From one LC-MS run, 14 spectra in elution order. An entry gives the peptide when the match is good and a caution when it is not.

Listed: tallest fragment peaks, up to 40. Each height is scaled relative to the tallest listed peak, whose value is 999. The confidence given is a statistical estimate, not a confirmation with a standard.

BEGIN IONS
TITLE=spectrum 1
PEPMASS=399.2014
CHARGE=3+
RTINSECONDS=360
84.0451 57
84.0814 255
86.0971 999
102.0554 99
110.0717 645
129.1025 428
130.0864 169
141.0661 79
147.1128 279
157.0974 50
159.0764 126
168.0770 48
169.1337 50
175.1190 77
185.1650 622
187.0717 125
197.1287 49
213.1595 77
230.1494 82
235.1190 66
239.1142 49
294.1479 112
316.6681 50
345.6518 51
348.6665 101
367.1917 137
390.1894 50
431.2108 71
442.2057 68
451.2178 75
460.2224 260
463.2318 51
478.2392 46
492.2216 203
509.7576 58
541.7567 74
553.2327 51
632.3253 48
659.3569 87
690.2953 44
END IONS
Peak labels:
147.11  y1 +K
294.15  y2 +M[+15.9949]
431.21  y3 +H
348.67  y5++ +HQ
492.22  y8++ +GET
541.76  y9++ +V
213.16  b2 +LV
129.10  y1-H2O
130.09  y1-NH3
230.15  y2-CH4SO
632.33  y5-CH4SO
316.67  y5-CH4SO++
460.22  y8-CH4SO++
509.76  y9-CH4SO++
185.17  a2
157.10  int(VG)
159.08  int(GE-CO)
187.07  int(GE)
239.11  int(TH)
84.05  E-H2O immonium
84.08  K-NH3 immonium
86.10  L/I immonium
102.06  E immonium
110.07  H immonium
Suggested sequence: LVGETHQHM[+15.9949]K, firm, 99%
Intensity explained: 83%

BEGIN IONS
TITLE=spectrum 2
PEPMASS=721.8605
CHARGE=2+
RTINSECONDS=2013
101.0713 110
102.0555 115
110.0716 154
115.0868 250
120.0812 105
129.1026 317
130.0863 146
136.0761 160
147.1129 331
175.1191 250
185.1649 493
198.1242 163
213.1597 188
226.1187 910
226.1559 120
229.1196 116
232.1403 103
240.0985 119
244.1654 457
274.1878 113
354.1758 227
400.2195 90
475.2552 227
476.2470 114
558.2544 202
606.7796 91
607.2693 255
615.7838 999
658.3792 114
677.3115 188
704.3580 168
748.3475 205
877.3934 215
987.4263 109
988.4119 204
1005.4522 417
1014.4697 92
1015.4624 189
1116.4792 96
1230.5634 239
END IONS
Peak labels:
147.11  y1 +K
244.17  y2 +P
475.26  y5 +SGS
677.31  y7 +SD
748.35  y8 +A
877.39  y9 +E
1005.45  y10 +Q
1230.56  y12 +PQ
615.78  y12++
213.16  b2 +VL
129.10  y1-H2O
130.09  y1-NH3
226.16  y2-H2O
988.41  y10-NH3
1116.48  y11-NH3
558.25  y11-H2O++
606.78  y12-H2O++
607.27  y12-NH3++
185.16  a2
198.12  int(PQ-CO)
226.12  int(PQ)
354.18  int(PQQ)
101.07  Q immonium
102.06  E immonium
Suggested sequence: VLPQQEASDSGSPK, firm, 99%
Intensity explained: 75%

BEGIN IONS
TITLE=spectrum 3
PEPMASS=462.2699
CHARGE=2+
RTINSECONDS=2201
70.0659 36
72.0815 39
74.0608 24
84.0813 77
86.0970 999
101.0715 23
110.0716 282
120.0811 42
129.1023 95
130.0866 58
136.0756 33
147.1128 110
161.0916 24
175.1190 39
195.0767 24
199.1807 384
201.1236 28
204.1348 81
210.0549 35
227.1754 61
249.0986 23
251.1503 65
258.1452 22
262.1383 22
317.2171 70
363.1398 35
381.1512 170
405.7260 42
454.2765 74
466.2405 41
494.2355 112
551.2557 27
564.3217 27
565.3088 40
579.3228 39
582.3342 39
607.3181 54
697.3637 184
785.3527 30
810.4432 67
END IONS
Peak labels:
147.11  y1 +K
204.13  y2 +G
317.22  y3 +L
454.28  y4 +H
582.33  y5 +Q
697.36  y6 +D
810.44  y7 +I
405.73  y7++
227.18  b2 +LI
607.32  b5 +DQH
129.10  y1-H2O
130.09  y1-NH3
565.31  y5-NH3
199.18  a2
579.32  a5
251.15  int(HL)
381.15  int(DQH)
494.24  int(IDQH)
84.08  K-NH3 immonium
86.10  L/I immonium
101.07  Q immonium
110.07  H immonium
Suggested sequence: LIDQHLGK, tentative, 50% or LLDQHLGK, tentative, 50%
Mass alone cannot separate the I and L versions.

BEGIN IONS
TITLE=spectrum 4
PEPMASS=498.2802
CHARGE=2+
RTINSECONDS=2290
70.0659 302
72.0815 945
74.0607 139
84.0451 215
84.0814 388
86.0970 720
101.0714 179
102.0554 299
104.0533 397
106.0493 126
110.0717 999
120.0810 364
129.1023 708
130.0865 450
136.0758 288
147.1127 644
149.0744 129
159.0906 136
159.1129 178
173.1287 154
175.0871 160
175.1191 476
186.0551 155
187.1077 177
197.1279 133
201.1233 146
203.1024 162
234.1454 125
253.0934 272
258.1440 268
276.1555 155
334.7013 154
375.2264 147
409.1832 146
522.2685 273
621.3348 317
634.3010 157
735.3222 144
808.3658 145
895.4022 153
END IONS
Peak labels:
147.11  y1 +K
276.16  y2 +E
375.23  y3 +V
253.09  b2 +HD
409.18  b4 +GV
522.27  b5 +L
621.33  b6 +V
129.10  y1-H2O
130.09  y1-NH3
258.14  y2-H2O
72.08  V immonium
84.05  E-H2O immonium
84.08  K-NH3 immonium
86.10  L/I immonium
102.06  E immonium
110.07  H immonium
Suggested sequence: HDGVLVVEK, firm, 99%
Intensity explained: 60%

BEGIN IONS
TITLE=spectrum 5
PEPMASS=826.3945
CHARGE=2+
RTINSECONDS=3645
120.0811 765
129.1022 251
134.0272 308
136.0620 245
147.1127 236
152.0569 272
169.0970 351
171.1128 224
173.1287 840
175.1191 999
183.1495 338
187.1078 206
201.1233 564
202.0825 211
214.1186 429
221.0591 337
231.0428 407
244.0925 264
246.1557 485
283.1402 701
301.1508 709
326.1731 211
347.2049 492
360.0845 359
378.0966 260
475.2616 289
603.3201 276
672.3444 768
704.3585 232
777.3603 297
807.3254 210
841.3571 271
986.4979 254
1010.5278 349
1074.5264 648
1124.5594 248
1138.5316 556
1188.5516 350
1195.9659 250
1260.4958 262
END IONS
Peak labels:
175.12  y1 +R
841.36  y7
1138.53  y10 +PTV
214.12  b2 +VN
301.15  b3 +S
777.36  y7-CH4SO
1074.53  y10-CH4SO
283.14  b3-H2O
Suggested sequence: VNSVNPTVVM[+15.9949]TDM[+15.9949]GR, good, 90%
Intensity explained: 29%

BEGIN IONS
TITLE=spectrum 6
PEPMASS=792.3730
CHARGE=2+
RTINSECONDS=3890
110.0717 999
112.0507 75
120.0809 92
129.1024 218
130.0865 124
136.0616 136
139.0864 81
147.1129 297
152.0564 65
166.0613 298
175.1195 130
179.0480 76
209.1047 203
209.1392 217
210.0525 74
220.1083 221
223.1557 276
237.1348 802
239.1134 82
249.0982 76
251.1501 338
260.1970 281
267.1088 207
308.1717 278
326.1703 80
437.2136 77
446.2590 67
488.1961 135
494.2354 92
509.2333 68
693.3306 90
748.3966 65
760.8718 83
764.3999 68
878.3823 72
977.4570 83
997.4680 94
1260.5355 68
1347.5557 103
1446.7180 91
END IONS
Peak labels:
147.11  y1 +K
260.20  y2 +I
251.15  b2 +HL
509.23  b4 +EE
129.10  y1-H2O
130.09  y1-NH3
223.16  a2
326.17  int(PLD)
110.07  H immonium
Suggested sequence: HLEEM[+15.9949]DNGGPLDIK, good, 90%
Intensity explained: 38%

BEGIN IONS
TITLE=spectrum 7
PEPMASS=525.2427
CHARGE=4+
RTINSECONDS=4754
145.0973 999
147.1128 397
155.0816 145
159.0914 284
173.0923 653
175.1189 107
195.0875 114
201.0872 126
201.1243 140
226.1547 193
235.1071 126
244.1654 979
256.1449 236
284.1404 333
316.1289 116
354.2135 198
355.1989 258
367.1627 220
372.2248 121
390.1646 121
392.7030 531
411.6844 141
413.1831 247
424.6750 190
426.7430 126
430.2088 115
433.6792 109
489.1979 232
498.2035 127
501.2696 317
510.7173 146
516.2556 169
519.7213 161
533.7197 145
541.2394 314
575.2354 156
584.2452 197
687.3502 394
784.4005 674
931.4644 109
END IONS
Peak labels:
147.11  y1 +K
244.17  y2 +P
372.22  y3 +Q
501.27  y4 +E
687.35  y5 +W
784.40  y6 +P
392.70  y6++
931.46  y7 +F
173.09  b2 +TA
519.72  b10++
584.25  b11++ +E
226.15  y2-H2O
354.21  y3-H2O
355.20  y3-NH3
155.08  b2-H2O
510.72  b10-H2O++
575.24  b11-H2O++
145.10  a2
195.09  int(GH)
201.09  int(AE)
256.14  int(PW-CO)
284.14  int(PW)
316.13  int(WE)
413.18  int(PWE)
541.24  int(PWEQ)
159.09  W immonium
Suggested sequence: TAENGHFGHSEFPWEQPK, firm, 99%
Intensity explained: 80%

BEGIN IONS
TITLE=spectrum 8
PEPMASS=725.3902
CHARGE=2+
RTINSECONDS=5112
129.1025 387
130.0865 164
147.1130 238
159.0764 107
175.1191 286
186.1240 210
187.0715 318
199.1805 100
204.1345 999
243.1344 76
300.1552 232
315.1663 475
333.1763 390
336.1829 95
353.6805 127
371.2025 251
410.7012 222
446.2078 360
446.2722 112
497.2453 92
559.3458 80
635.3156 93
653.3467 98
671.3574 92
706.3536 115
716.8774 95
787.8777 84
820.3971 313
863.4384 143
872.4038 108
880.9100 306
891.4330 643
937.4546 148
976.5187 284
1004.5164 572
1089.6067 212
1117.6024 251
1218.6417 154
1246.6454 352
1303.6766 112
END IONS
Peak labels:
147.11  y1 +K
204.13  y2 +G
333.18  y3 +E
559.35  y5 +LL
371.20  b3 +RVD
635.32  b5 +TY
706.35  b6 +A
353.68  b6++
820.40  b7 +N
410.70  b7++
891.43  b8 +A
1004.52  b9 +L
1117.60  b10 +L
1246.65  b11 +E
1303.68  b12 +G
129.10  y1-H2O
130.09  y1-NH3
186.12  y2-H2O
315.17  y3-H2O
863.44  a8
976.52  a9
1089.61  a10
1218.64  a11
716.88  precursor-NH3++
159.08  int(EG-CO)
187.07  int(EG)
243.13  int(LE)
300.16  int(LEG)
Suggested sequence: RVDTYANALLEGK, firm, 99%
Intensity explained: 80%

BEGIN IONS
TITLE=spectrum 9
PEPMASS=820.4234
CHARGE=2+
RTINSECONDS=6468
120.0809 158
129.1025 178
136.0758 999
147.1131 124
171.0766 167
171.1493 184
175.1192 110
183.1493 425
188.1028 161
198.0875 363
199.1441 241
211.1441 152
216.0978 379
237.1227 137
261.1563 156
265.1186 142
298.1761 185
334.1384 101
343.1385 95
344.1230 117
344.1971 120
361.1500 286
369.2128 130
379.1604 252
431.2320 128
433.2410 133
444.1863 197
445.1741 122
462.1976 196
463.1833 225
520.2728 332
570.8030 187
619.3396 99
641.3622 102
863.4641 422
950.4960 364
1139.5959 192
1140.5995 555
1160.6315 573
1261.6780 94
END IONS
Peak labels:
147.11  y1 +K
261.16  y2 +N
433.24  y4 +TA
520.27  y5 +S
619.34  y6 +V
863.46  y8 +PF
950.50  y9 +S
1160.63  y11 +PI
1261.68  y12 +T
216.10  b2 +QS
379.16  b3 +Y
129.10  y1-H2O
198.09  b2-H2O
361.15  b3-H2O
462.20  b4-H2O
463.18  b4-NH3
188.10  a2
183.15  int(PI-CO)
211.14  int(PI)
237.12  int(YT-CO)
265.12  int(YT)
298.18  int(PIS)
344.20  int(PFV)
431.23  int(SPFV)
641.36  int(PISPFV)
120.08  F immonium
136.08  Y immonium
Suggested sequence: QSYTPISPFVSTANK, firm, 99%
Intensity explained: 74%

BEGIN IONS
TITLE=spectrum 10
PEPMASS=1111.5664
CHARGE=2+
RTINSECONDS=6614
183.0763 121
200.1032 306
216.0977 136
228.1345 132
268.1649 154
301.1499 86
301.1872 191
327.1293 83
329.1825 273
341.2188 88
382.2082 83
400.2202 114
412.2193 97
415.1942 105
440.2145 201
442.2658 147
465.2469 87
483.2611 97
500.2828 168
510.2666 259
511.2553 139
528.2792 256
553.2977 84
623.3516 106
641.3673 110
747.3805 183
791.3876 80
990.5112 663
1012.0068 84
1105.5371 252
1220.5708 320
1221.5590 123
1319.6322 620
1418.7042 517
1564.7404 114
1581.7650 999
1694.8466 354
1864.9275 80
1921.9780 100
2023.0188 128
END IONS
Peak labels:
465.25  y4
747.38  y7 +PAN
990.51  y9 +SR
1105.54  y10 +D
1220.57  y11 +D
1418.70  y13 +VV
1581.77  y14 +Y
791.39  y14++
1694.85  y15 +I
1921.98  y18 +GGL
2023.02  y19 +T
1012.01  y19++
200.10  b2 +AQ
301.15  b3 +T
415.19  b5 +GG
528.28  b6 +L
641.37  b7 +I
1319.63  b13
1564.74  y14-NH3
183.08  b2-NH3
510.27  b6-H2O
511.26  b6-NH3
623.35  b7-H2O
500.28  a6
216.10  int(TGG)
228.13  int(GGL)
329.18  int(TGGL)
341.22  int(GGLI)
Suggested sequence: AQTGGLIYVVDDSRPANNFGK, firm, 99%
Intensity explained: 82%

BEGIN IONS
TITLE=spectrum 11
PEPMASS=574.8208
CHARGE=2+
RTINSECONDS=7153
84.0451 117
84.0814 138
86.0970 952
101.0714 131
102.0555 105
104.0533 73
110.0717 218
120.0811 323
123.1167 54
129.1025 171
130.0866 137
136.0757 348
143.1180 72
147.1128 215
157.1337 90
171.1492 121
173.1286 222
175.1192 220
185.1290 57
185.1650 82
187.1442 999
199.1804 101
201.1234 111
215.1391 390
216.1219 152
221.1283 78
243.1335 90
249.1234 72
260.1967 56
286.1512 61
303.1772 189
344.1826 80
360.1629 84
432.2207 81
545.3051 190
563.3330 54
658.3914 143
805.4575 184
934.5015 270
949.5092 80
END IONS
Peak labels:
175.12  y1 +R
303.18  y2 +Q
432.22  y3 +E
545.31  y4 +L
658.39  y5 +I
805.46  y6 +F
934.50  y7 +E
215.14  b2 +TL
344.18  b3 +E
286.15  y2-NH3
187.14  a2
243.13  int(LE)
84.05  E-H2O immonium
86.10  L/I immonium
101.07  Q immonium
102.06  E immonium
120.08  F immonium
Suggested sequence: TLEFILEQR, firm, 99%
Intensity explained: 62%

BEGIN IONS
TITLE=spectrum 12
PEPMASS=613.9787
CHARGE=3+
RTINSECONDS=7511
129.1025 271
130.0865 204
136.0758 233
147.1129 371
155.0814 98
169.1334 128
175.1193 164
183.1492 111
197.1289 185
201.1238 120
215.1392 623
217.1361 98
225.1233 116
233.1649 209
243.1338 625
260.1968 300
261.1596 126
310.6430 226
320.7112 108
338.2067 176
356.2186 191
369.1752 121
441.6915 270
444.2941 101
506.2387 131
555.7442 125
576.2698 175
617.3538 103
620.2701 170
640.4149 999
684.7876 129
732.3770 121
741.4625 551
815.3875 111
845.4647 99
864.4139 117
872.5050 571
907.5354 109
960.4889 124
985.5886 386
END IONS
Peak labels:
147.11  y1 +K
260.20  y2 +L
617.35  y5 +EEV
732.38  y6 +D
845.46  y7 +L
960.49  y8 +D
815.39  y14++
129.10  y1-H2O
130.09  y1-NH3
183.15  a2
Suggested sequence: IPGVDHNFDLDEEVLK, good, 90%
Intensity explained: 20%
Probably mixed in: ELLMTPVVVAR [z=2] - y1 175.12, b2 243.13, b3 356.22, y4 444.29, y6 640.41, y7 741.46, y8 872.51, y9 985.59

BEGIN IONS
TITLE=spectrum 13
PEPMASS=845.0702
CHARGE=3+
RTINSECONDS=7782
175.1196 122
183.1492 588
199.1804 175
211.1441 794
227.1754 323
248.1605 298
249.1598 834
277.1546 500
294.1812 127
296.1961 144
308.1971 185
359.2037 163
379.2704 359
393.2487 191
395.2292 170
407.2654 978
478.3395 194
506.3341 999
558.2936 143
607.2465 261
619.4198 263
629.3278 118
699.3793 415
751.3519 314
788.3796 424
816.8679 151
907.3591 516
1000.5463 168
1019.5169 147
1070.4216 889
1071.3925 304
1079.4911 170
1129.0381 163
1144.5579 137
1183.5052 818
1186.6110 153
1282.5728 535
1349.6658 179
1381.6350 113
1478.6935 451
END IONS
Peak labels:
248.16  y2 +TK
395.23  y3 +F
558.29  y4 +Y
788.38  y6 +TE
1079.49  y18++
277.15  b2 +LY
1019.52  b9
751.35  b13++
816.87  b14++ +M
249.16  a2
Suggested sequence: LYVSGVREDHTEDMLTEYFTK, good, 90%
Intensity explained: 23%

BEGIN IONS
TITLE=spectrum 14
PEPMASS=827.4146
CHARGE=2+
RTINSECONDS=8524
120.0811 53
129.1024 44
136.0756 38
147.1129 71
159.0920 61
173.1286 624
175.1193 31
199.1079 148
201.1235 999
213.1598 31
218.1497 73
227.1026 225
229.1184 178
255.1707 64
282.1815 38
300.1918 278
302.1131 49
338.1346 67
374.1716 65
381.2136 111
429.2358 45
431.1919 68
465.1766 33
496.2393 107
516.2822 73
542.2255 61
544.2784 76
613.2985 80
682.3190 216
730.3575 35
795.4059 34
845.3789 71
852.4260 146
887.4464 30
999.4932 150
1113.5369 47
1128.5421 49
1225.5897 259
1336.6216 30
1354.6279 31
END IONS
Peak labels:
147.11  y1 +K
218.15  y2 +A
381.21  y3 +Y
496.24  y4 +D
682.32  y5 +W
795.41  y6 +I
852.43  y7 +G
999.49  y8 +F
1128.54  y9 +E
1225.59  y10 +P
613.30  y10++
1354.63  y11 +E
201.12  b2 +SL
300.19  b3 +V
429.24  b4 +E
129.10  y1-H2O
1336.62  y11-H2O
282.18  b3-H2O
173.13  a2
199.11  int(EP-CO)
213.16  int(LV)
227.10  int(EP)
229.12  int(VE)
302.11  int(WD)
374.17  int(PEF)
431.19  int(PEFG)
465.18  int(WDY)
544.28  int(PEFGI)
730.36  int(PEFGIW)
120.08  F immonium
136.08  Y immonium
159.09  W immonium
Suggested sequence: SLVEPEFGIWDYAK, firm, 99%
Intensity explained: 91%

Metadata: Species in the dataset: Caenorhabditis elegans and Homo sapiens. The digest was prepared with trypsin. How were the spectra acquired? On Q Exactive HF, using HCD.